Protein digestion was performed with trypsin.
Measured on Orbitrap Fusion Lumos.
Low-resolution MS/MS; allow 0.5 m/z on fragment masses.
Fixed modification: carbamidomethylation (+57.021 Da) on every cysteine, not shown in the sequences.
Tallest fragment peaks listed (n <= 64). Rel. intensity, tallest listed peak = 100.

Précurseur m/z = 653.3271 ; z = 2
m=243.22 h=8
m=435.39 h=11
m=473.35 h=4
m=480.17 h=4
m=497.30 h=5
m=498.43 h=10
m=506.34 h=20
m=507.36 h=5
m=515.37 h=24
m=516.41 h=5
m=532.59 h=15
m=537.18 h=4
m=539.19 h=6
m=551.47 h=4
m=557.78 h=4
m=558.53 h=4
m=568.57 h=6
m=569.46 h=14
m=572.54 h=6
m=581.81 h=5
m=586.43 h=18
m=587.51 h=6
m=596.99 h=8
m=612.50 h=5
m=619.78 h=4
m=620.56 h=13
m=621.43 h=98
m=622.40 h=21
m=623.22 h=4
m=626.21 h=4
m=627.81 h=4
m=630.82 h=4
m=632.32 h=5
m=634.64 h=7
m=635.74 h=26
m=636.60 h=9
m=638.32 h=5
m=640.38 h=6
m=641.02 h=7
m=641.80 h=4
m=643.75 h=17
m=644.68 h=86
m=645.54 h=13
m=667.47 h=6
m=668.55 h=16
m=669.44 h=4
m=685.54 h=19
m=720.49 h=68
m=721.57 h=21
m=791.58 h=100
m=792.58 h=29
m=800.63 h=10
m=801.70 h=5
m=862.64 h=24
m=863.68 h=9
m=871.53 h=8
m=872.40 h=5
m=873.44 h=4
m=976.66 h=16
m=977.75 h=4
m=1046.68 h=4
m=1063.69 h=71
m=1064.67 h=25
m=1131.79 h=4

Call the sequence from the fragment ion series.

Neutral precursor mass: 1304.640 Da, from m/z 653.3271 at charge 2+.

Start at 19.018 (water plus a proton) and follow the y series from the C-terminus:
y 435.39: +416.37 = a gap (residues unknown)
y 506.34: +70.95 = A
y 621.43: +115.09 = D
y 720.49: +99.06 = V
y 791.58: +71.09 = A
y 862.64: +71.06 = A
y 976.66: +114.02 = N
y 1063.69: +87.03 = S
Going from the last y ion to the whole peptide (MH+): 241.96 = maybe E + L/I, or K/Q + N; order not shown

In the b series, reading runs from the N-terminus and begins at a proton (1.007):
b2 243.22: +242.21 = maybe E + L/I, or K/Q + N; order not shown
b 515.37: +272.15 = a gap (residues unknown)
b 586.43: +71.06 = A
b 685.54: +99.11 = V
b 800.63: +115.09 = D
b 871.53: +70.90 = A
b 1131.79: +260.26 = maybe E + M, or F + L/I, or L/I + M(+15.99), or P + Y; order not shown
Spacing between the final b ion and MH+ minus water: 155.85 = R

Together the steps give {242.21}SNAAVDA{260.26}R, with each open stretch written as its mass.

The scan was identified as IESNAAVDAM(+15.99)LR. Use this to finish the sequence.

- IE: calculated 242.127, observed 242.21
- M(+15.99)L: calculated 260.119, observed 260.26
Its calculated mass is 1304.639 Da, and the precursor gives 1304.640.

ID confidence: secure, 99%
Peaks accounted for:
435.39  y3
506.34  y4
621.43  y5
720.49  y6
791.58  y7
862.64  y8
976.66  y9
1063.69  y10
532.59  y10^2
596.99  y11^2
243.22  b2
515.37  b5
586.43  b6
685.54  b7
800.63  b8
871.53  b9
1131.79  b11
1046.68  y10-NH3
497.30  b5-H2O
498.43  b5-NH3
569.46  b6-NH3
667.47  b7-H2O
668.55  b7-NH3
644.68  precursor-H2O^2
507.36  y4 13C
516.41  b5 13C
587.51  b6 13C
622.40  y5 13C
669.44  b7-NH3 13C
721.57  y6 13C
792.58  y7 13C
801.70  b8 13C
863.68  y8 13C
872.40  b9 13C
977.75  y9 13C
1064.67  y10 13C